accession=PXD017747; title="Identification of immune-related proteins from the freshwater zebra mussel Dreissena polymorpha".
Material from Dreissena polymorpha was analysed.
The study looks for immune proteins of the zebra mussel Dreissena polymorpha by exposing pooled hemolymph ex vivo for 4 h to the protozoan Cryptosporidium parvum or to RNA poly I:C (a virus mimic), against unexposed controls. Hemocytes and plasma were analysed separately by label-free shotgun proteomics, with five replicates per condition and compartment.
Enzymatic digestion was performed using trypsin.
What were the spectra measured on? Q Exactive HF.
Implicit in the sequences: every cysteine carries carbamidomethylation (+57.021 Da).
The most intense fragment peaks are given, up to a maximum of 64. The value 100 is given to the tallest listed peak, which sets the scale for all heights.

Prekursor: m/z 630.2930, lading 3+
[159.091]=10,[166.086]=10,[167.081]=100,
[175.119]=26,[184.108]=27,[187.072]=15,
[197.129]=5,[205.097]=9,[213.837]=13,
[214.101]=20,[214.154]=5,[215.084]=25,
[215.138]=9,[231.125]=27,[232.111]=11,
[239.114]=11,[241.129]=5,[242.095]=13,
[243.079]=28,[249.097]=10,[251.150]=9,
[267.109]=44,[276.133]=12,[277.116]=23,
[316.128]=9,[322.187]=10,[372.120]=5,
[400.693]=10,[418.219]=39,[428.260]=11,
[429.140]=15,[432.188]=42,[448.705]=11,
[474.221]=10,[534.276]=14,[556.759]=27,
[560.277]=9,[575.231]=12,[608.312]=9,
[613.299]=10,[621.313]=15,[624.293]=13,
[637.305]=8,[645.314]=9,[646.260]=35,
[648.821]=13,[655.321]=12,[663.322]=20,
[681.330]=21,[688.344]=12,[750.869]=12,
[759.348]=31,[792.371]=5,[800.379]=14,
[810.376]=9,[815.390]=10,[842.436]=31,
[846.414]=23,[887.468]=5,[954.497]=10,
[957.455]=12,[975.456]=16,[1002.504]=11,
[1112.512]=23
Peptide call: QMEGFALHEGTGAKHEF (prob. 99%)
Modified residues: none
Elemental formula: C83H121N23O26S
Matched intensity: 40%
Cleavages seen: 11 of 16
Ion assignments:
  166.086 y1
  232.111 a2
  242.095 b2-H2O
  243.079 b2-NH3
  276.133 GFA internal
  277.116 y2-H2O
  322.187 ALH internal
  372.120 b3-NH3
  429.140 b4-NH3
  432.188 y3
  448.705 b8-H2O²⁺
  556.759 y10²⁺
  560.277 y4
  575.231 b5-H2O
  613.299 y11²⁺
  624.293 parent-H2O³⁺
  646.260 b6-H2O
  648.821 y12²⁺
  688.344 y6
  750.869 y14²⁺
  759.348 b7-H2O
  815.390 y15²⁺
  846.414 y8
  957.455 y9-H2O
  975.456 y9
  1112.512 y10